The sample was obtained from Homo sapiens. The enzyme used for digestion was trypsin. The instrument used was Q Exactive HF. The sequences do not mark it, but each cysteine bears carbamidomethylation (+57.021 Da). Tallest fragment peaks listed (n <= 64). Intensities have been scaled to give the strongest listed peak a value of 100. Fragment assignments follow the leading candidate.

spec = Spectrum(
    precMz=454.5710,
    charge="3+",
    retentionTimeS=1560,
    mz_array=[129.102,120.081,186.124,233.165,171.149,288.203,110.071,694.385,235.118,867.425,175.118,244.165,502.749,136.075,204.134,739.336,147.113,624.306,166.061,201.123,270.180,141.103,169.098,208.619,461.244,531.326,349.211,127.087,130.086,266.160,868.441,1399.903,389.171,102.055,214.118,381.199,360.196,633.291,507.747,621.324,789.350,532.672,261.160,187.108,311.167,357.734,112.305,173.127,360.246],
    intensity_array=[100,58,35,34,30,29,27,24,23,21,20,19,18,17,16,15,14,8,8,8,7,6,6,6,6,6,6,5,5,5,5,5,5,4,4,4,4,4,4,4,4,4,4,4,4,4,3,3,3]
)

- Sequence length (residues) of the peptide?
  Length: 11 residues.

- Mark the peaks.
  [(175.12, "y1"), (360.20, "y3"), (461.24, "y4"), (624.31, "y5"), (739.34, "y6"), (867.43, "y7"), (502.75, "y8++"), (261.16, "b2"), (233.17, "a2"), (110.07, "H immonium"), (120.08, "F immonium"), (136.08, "Y immonium")]

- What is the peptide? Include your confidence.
  FIPHKDYTANR
Reliability: 99%

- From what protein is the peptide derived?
  Mini-chromosome maintenance complex-binding protein (MCMBP, Q9BTE3), residues 432 to 442.

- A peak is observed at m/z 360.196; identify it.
  m/z 360.196 is assigned as y3, that is, the last 3 residues (ANR), charge 1+.

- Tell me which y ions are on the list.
  y1, y3, y4, y5, y6, y7 and y8.

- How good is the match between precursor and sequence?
  Since the calculated m/z is 454.5702, the error works out to +1.8 ppm.